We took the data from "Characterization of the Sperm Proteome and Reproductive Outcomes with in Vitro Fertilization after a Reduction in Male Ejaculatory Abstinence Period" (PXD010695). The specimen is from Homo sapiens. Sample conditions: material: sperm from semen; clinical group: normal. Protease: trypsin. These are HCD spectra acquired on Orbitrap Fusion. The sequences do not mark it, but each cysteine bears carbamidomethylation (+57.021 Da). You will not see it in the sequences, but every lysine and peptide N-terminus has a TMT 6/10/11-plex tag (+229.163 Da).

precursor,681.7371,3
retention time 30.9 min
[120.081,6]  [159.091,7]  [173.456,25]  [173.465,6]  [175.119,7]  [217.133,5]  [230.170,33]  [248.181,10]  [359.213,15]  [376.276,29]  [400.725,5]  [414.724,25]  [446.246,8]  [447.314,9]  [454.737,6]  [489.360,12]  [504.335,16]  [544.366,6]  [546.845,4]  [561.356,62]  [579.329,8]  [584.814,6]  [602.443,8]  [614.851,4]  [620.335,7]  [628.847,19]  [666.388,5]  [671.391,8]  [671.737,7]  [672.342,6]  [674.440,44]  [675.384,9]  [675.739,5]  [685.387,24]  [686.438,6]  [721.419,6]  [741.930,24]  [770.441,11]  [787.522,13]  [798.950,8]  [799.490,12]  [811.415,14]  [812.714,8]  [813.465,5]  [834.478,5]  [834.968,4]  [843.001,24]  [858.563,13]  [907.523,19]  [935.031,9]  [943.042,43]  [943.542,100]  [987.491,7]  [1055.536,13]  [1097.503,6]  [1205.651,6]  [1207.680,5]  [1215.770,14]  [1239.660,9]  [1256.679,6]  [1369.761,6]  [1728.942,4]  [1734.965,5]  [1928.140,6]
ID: ESPERPFLAILGGAK
How sure: 0.99
Modifications: only the fixed ones | Theoretical neutral mass: 2042.1930 Da | Share of listed intensity explained: 58% | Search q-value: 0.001 | Protein: Phosphoglycerate kinase 1 (PGK1, P00558) | Residues: 202-216 | Observed mass: 2042.189 Da | Order not fixed by the main ion series: P3-E4, P6-L8
Interpreted peaks: 376.28 -> y1; 447.31 -> y2; 504.34 -> y3; 561.36 -> y4; 674.44 -> y5; 787.52 -> y6; 858.56 -> y7; 1215.77 -> y10; 686.44 -> y11^2+; 799.49 -> y13^2+; 843.00 -> y14^2+; 359.21 -> b1; 446.25 -> b2; 672.34 -> b4; 414.72 -> b5^2+; 1256.68 -> b9; 628.85 -> b9^2+; 1369.76 -> b10; 685.39 -> b10^2+; 741.93 -> b11^2+; 770.44 -> b12^2+; 798.95 -> b13^2+; 834.48 -> b14^2+; 811.42 -> b5-17; 454.74 -> b6-17^2+; 1055.54 -> b7-17; 584.81 -> b8-17^2+; 1239.66 -> b9-17; 620.34 -> b9-17^2+; 675.74 -> parent-18^3+; 120.08 -> immonium F; 230.17 -> intact tag